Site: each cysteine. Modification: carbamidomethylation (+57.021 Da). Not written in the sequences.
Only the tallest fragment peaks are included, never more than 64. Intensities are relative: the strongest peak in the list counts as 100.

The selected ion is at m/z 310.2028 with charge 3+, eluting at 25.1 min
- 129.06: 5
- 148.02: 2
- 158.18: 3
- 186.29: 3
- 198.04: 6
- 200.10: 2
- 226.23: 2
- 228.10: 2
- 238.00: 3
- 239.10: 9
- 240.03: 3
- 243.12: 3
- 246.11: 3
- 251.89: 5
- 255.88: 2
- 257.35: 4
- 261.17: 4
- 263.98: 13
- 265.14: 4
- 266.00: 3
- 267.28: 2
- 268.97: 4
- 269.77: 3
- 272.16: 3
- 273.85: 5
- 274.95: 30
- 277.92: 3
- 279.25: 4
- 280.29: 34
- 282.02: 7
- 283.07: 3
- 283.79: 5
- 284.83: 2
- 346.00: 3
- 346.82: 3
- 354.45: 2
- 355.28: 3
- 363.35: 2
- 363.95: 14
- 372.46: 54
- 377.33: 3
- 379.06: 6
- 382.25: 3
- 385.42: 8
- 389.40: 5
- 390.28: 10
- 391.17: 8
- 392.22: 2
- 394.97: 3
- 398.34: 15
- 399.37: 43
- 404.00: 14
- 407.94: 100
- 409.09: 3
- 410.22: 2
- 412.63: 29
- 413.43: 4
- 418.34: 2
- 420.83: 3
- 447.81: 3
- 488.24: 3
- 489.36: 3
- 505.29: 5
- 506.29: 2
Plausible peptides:
1. NAKILKKN, secure, 99%
PTMs: none; Chemical formula: C41H77N13O11; Calculated mass: 927.5866 Da; Precursor mass error: +0.0 ppm; Intensity explained: 29%; From protein: Ran-specific GTPase-activating protein 1 (sbp1, Q09717); Protein's organism: Schizosaccharomyces pombe; Precursor neutral mass: 927.587 Da
Fragment matches: 261.17: y2, 372.46: y6(2+), 407.94: y7(2+)

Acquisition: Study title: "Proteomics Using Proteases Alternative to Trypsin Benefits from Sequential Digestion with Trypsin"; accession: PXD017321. Organism of origin: Schizosaccharomyces pombe OY26. Experimental condition: strain: oy26; material: whole cell lysate; extract: in-gel digest with GluC. The proteins underwent Glu-C digestion. Instrument: LTQ Orbitrap Elite; fragmentation: CID. Expect fragment mass errors of up to 0.5 m/z.